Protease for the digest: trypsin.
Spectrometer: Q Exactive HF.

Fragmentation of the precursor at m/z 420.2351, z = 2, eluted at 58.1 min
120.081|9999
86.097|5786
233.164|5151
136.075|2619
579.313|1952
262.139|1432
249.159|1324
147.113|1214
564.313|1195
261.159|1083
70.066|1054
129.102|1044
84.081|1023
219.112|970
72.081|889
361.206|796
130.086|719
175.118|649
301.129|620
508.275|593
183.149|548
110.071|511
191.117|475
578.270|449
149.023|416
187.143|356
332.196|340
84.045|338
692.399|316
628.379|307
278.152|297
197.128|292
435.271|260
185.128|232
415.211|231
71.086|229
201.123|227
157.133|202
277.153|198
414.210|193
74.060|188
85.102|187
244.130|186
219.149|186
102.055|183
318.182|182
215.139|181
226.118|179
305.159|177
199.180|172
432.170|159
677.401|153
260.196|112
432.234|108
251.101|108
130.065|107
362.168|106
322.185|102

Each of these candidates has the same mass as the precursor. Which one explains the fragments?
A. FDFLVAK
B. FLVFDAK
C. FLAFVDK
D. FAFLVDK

C. Matched b and y ions per candidate: 2 for A, 4 for B, 8 for C and 5 for D.

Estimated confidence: firm, 99%
Peaks accounted for: 120.081 imm(F), 86.097 imm(L/I), 233.164 a2, 579.313 y5, 262.139 y2, 147.113 y1, 261.159 b2, 129.102 y1-H2O, 84.081 imm(K-NH3), 219.112 internal-AF, 72.081 imm(V), 361.206 y3, 130.086 y1-NH3, 508.275 y4, 191.117 internal-AF-CO, 332.196 b3, 692.399 y6, 185.128 internal-LA, 157.133 internal-LA-CO, 244.130 y2-H2O, 318.182 internal-AFV, 362.168 internal-FVD